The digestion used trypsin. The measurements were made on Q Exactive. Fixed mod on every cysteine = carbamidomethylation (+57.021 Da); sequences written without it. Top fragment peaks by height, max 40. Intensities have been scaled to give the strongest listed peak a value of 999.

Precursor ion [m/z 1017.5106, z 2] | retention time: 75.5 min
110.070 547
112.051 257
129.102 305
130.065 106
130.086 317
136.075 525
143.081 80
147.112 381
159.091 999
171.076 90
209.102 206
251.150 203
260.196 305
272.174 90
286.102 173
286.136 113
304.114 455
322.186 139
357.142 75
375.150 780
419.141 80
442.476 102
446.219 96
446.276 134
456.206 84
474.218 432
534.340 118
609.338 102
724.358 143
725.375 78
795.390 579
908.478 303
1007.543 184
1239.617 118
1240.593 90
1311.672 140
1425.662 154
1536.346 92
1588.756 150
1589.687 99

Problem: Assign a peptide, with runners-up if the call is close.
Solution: STDAVIHALVSDTDYWIK
Match probability: 0.99

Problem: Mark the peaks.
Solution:
147.11 → y1
260.20 → y2
446.28 → y3
609.34 → y4
1239.62 → y10
304.11 → b3
375.15 → b4
474.22 → b5
724.36 → b7
795.39 → b8
908.48 → b9
1007.54 → b10
1425.66 → b14
1588.76 → b15
129.10 → y1-H2O
130.09 → y1-NH3
171.08 → b2-H2O
286.10 → b3-H2O
357.14 → b4-H2O
456.21 → b5-H2O
209.10 → int(HA)
251.15 → int(IH)
286.14 → int(DAV)
322.19 → int(IHA)
419.14 → int(SDTD)
110.07 → imm. H
136.08 → imm. Y
159.09 → imm. W

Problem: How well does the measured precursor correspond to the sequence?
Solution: The m/z should be 1017.5126 in theory, so the error is -1.9 ppm.

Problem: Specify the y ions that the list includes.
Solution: y1, y2, y3, y4 and y10.

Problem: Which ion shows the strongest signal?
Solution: The peak at m/z 159.091 belongs to imm. W, i.e. the immonium ion of tryptophan.